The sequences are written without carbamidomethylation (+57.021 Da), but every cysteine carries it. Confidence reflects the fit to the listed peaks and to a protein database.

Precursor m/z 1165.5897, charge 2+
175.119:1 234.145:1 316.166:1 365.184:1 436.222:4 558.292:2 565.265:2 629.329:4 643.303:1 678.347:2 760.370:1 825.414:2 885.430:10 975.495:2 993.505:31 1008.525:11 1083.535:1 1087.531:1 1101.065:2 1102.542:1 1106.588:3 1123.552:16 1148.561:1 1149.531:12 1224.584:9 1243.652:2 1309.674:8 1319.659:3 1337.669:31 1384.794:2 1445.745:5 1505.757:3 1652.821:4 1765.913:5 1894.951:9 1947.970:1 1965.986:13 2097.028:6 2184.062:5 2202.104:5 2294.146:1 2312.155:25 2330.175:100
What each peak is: 175.119 -> y1, 436.222 -> y4, 565.265 -> y5, 678.347 -> y6, 760.370 -> y7-NH3, 1123.552 -> b9-NH3, 1224.584 -> b10-NH3, 1652.821 -> b14, 1765.913 -> b15, 1894.951 -> b16, 2330.175 -> prec
Potential peptides:
1. TIKFTFEWSTSQPVLESSSR (60%)

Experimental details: The biological source of the sample is Nematostella vectensis. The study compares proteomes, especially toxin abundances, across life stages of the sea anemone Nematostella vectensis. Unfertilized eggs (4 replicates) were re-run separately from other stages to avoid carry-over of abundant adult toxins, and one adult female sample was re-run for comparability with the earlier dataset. The enzyme used for digestion was trypsin. Instrument | Q Exactive. The software merged each recognised isotope cluster into one peak at charge 1.